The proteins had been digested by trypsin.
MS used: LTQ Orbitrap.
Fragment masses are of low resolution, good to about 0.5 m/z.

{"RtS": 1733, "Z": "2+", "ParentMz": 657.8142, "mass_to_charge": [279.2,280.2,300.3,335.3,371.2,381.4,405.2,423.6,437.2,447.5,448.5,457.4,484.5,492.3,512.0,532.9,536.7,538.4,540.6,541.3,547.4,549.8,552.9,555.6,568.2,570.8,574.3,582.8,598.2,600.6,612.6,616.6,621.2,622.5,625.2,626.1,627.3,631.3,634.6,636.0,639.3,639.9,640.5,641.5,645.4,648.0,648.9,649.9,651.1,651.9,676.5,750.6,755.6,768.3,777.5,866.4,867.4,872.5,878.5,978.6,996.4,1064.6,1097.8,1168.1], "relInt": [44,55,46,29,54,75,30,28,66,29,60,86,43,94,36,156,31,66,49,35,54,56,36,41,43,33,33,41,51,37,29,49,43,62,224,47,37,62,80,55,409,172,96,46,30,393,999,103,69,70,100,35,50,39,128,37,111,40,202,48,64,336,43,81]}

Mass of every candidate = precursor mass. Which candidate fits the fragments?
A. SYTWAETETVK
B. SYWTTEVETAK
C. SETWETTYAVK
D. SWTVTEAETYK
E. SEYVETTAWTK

B, sequence SYWTTEVETAK. The matched b and y ions number 5 for A, 15 for B, 2 for C, 2 for D and 2 for E.

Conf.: 99%
What each peak is: y5 at 547.4; y6 at 676.5; y7 at 777.5; y8 at 878.5; y9 at 1064.6; y9^2+ at 532.9; b3 at 437.2; b4 at 538.4; b5 at 639.3; b6 at 768.3; b7 at 867.4; b8 at 996.4; b5-H2O at 621.2; b8-H2O at 978.6; precursor-H2O^2+ at 648.9